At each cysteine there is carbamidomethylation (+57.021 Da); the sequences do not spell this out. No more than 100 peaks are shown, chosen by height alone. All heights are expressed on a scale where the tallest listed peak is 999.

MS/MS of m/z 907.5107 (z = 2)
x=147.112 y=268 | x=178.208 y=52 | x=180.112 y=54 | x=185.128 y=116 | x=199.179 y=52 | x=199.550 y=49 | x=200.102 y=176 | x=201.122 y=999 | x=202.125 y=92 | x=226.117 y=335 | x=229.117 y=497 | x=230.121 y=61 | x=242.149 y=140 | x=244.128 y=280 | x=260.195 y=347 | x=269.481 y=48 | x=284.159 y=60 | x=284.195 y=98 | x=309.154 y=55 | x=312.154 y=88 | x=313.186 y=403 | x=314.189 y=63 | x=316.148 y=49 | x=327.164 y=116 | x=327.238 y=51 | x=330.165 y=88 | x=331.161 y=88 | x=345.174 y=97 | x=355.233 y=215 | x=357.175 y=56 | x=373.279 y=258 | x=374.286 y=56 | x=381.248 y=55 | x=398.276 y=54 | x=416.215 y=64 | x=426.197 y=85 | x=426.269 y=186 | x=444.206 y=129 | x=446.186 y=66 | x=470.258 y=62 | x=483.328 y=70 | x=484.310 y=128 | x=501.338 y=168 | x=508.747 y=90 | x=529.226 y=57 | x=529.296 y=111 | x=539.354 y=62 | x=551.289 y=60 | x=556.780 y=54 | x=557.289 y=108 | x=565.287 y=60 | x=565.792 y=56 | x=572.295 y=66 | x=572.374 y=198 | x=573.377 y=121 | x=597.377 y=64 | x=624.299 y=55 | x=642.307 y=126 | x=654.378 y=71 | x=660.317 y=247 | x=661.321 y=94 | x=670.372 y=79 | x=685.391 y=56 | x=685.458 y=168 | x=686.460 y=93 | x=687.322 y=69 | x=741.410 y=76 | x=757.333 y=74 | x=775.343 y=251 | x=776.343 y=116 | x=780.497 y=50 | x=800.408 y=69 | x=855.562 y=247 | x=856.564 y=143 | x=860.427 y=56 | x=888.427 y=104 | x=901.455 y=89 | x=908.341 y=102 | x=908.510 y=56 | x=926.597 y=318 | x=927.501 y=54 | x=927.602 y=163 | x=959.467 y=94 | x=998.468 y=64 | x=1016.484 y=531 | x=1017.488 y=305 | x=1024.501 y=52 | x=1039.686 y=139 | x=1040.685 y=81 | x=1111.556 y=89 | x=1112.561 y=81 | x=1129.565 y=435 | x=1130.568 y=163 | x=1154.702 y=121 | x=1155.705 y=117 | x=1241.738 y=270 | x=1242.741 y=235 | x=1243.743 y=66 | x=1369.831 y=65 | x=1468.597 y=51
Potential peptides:
- DLTDKSDIAGILAQLLK, confident, 99%
Modifications: none
Formula: C80H140N20O27
Theoretical neutral mass: 1813.0197 Da
Mass error: -7.1 ppm
Share of listed intensity explained: 80%
Cleavages seen: 15 of 16
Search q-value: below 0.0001
Source protein: Peptidase family M16 domain protein (Fjoh_2253, A5FHP1)
Protein positions: 527-543
Neutral mass: 1813.007 Da
Fragment annotation: 201.12 (a2), 1016.48 (b10), 229.12 (b2), 1129.57 (b11), 313.19 (internal LAQ), 260.20 (y2), 926.60 (y9), 1017.49 (b10 iso1), 244.13 (internal DK), 1241.74 (y12), 147.11 (y1), 373.28 (y3), 775.34 (b7), 660.32 (b6), 855.56 (y8), 1242.74 (y12 iso1), 355.23 (internal QLL), 572.37 (y5), 426.27 (internal ILAQ), 200.10 (internal AQ), 501.34 (y4), 685.46 (y6), 1130.57 (b11 iso1), 927.60 (y9 iso1), 856.56 (y8 iso1), 242.15 (internal QL), 1039.69 (y10), 484.31 (y4-NH3), 642.31 (b6-H2O), 1154.70 (y11), 573.38 (y5 iso1), 1155.71 (y11 iso1), 185.13 (internal IA), 776.34 (b7 iso1), 327.16 (internal TDK-H2O), 888.43 (b8), 284.20 (internal GIL), 345.17 (internal TDK), 959.47 (b9), 661.32 (b6 iso1), 686.46 (y6 iso1), 202.13 (a2 iso1), 508.75 (b10²⁺), 1111.56 (b11-H2O), 331.16 (internal DKS), 330.17 (b3), 312.15 (b3-H2O), 1040.69 (y10 iso1), 1112.56 (b11-H2O iso1), 757.33 (b7-H2O), 483.33 (y4-H2O), 1243.74 (y12 iso2), 446.19 (internal DKSD), 1369.83 (y13), 998.47 (b10-H2O), 314.19 (internal LAQ iso1), 230.12 (b2 iso1), 565.29 (b11²⁺), 357.18 (internal DIAG), 565.79 (b11²⁺ iso1), 860.43 (a8), 374.29 (y3 iso1), 556.78 (b11-NH3²⁺), 316.15 (internal SDI)

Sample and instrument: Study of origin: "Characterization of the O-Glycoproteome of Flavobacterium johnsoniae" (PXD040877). The origin of the sample is Flavobacterium johnsoniae UW101. Experimental condition: strain: UW101; material: soluble fraction; extract: SDS-PAGE gel bands, trypsin digest. Digestion was done with trypsin. Spectra from Orbitrap Fusion Lumos.